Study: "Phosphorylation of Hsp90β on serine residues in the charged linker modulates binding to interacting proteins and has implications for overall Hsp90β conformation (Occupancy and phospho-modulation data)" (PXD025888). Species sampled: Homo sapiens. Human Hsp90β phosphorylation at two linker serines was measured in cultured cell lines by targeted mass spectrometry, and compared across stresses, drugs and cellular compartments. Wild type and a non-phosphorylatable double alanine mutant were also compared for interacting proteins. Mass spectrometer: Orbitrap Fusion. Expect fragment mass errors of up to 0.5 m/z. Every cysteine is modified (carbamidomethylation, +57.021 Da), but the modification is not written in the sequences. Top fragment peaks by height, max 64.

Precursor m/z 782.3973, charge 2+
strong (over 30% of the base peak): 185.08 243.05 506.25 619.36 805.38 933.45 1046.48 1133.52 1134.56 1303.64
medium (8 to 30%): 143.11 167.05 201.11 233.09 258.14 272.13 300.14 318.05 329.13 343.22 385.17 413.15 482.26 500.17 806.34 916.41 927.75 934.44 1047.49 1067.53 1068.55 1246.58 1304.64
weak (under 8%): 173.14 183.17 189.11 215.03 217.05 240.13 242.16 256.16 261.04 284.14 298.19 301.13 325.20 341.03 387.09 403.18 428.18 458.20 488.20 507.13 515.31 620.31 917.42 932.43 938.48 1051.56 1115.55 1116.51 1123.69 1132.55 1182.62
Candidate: EMGLSLQWLYSAR[+10.0083] (very high, 99%)
Mods: a heavy SILAC label on R13
Chemical formula: C64[13C]6H108N14[15N]4O20S
Matched intensity: 78%
Cleavages seen: 11 of 12
Species: Homo sapiens
Residues whose order the peaks leave open: E1-M2
Peak annotations:
185.08	y1
256.16	y2
343.22	y3
506.25	y4
619.36	y5
805.38	y6
933.45	y7
1046.48	y8
1133.52	y9
1246.58	y10
1303.64	y11
261.04	b2
318.05	b3
167.05	y1-H2O
325.20	y3-H2O
488.20	y4-H2O
916.41	y7-NH3
458.20	y7-H2O++
1115.55	y9-H2O
243.05	b2-H2O
300.14	b3-H2O
413.15	b4-H2O
500.17	b5-H2O
233.09	a2
507.13	y4 iso1
620.31	y5 iso1
806.34	y6 iso1
934.44	y7 iso1
1047.49	y8 iso1
1134.56	y9 iso1
1304.64	y11 iso1